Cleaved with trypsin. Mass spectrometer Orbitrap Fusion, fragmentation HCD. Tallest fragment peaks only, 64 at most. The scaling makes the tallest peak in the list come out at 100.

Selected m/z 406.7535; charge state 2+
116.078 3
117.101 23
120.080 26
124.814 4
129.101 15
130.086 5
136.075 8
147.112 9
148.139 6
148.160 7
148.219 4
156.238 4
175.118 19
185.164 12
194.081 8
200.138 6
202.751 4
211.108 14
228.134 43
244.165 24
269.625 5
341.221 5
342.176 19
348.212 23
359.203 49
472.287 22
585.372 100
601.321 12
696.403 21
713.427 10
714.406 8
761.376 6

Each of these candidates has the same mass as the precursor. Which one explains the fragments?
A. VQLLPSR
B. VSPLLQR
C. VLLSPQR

Choose A, VQLLPSR.

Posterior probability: 0.99
Peak identities: y1+ at 175.118, a2+ at 200.138, b2-NH3+ at 211.108, b2+ at 228.134, b3+ at 341.221, y3-NH3+ at 342.176, y6-H2O++ at 348.212, y3+ at 359.203, y4+ at 472.287, y5+ at 585.372, y6-NH3+ at 696.403, y6+ at 713.427